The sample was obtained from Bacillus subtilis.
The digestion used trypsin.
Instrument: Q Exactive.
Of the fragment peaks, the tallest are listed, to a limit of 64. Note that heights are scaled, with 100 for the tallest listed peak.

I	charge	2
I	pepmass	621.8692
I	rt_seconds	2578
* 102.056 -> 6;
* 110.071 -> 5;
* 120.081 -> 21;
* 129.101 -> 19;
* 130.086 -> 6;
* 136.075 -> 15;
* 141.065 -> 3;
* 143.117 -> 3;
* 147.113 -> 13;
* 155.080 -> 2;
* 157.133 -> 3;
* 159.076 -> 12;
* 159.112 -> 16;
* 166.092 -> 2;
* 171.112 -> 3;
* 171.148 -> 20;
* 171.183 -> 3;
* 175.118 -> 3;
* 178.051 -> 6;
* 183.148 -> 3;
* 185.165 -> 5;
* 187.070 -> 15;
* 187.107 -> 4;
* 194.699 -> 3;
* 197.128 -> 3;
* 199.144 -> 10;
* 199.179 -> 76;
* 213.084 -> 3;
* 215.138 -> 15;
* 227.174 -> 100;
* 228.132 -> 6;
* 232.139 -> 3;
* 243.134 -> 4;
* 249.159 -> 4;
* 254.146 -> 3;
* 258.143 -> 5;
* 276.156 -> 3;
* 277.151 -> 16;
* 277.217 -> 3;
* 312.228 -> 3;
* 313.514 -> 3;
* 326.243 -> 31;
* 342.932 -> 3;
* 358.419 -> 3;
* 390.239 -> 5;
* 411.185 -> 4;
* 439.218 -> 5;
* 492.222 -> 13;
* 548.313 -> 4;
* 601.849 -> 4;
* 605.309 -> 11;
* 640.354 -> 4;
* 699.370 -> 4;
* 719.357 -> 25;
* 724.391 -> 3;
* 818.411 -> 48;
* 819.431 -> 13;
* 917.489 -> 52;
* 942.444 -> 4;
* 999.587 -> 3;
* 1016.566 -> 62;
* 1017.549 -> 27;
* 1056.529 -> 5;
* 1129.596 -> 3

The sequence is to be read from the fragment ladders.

The 2+ precursor at m/z 621.8692 corresponds to a neutral mass of 1241.724 Da.

y series from the C-terminal end, starting value H2O + H+ (19.018):
y1 147.113: +128.095 = K
y2 276.156: +129.043 = E
y4 492.222: +216.066 = possibly D + T, or E + S (order not shown)
y5 605.309: +113.087 = L/I
y6 719.357: +114.048 = N
y7 818.411: +99.054 = V
y8 917.489: +99.078 = V
y9 1016.566: +99.077 = V
Gap from the last y ion to MH+: 226.17 = tentatively L/I + L/I

The b-ion series, read from the N-terminus, with a start of 1.007 (one proton):
b2 227.174: +226.167 = tentatively L/I + L/I
b3 326.243: +99.069 = V

The steps fix [gap 226.167]VVVNL[gap 216.066]EK, where a mass stands for residues that they leave open. Any L could be I.

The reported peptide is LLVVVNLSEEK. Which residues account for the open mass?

The gap of 226.167 is LL, calculated 226.168.
The gap of 216.066 is SE, calculated 216.075.
The whole peptide comes to 1241.723 Da, against 1241.724 measured.

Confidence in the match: high
Identified fragments:
102.056,immonium E
129.101,y1-H2O
130.086,y1-NH3
147.113,y1
171.148,VV-CO internal
199.144,VV internal
199.179,a2
227.174,b2
228.132,NL internal
258.143,y2-H2O
276.156,y2
312.228,LVV internal
326.243,b3
492.222,y4
605.309,y5
719.357,y6
818.411,y7
917.489,y8
1016.566,y9